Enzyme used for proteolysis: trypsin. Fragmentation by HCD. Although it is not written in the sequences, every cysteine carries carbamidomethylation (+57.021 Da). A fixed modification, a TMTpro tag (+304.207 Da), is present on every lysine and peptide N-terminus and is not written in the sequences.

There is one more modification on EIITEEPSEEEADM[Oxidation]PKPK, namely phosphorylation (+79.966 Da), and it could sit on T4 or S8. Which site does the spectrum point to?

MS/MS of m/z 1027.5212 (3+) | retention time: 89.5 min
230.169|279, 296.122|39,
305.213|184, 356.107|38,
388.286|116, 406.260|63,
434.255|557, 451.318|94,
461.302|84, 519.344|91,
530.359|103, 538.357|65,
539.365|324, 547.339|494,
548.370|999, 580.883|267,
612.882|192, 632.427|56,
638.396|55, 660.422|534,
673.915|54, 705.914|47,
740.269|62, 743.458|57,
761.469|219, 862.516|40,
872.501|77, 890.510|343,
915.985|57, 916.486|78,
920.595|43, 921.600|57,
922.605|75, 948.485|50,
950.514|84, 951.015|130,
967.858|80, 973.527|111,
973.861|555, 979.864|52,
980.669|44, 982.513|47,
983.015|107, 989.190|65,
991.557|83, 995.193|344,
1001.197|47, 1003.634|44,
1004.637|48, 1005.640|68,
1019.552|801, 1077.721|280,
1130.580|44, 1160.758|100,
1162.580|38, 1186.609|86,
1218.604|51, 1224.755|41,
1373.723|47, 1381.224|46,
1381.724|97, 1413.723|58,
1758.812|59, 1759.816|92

Evidence: b_4 at 761.469, b_5 at 890.510 and b_6 at 1019.552. Fits S8. Does not fit T4. The site turns out to be S8: EIITEEPS[Phospho]EEEADM[Oxidation]PKPK.

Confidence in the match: 99%
Fragment annotation: 451.318 (y_1); 548.370 (y_2); 980.669 (y_3); 1077.721 (y_4); 539.365 (y_4^2); 1224.755 (y_5); 612.882 (y_5^2); 705.914 (y_7^2); 434.255 (b_1); 547.339 (b_2); 660.422 (b_3); 761.469 (b_4); 890.510 (b_5); 1019.552 (b_6); 530.359 (y_2-18); 1160.758 (y_5-64); 580.883 (y_5-64^2); 673.915 (y_7-64^2); 982.513 (y_12-98^2); 743.458 (b_4-18); 872.501 (b_5-18); 1758.812 (b_13-98); 406.260 (a_1); 519.344 (a_2); 632.427 (a_3); 862.516 (a_5); 991.557 (a_6); 305.213 (tag ion); 983.015 (y_12-98^2 13C); 1759.816 (b_13-98 13C)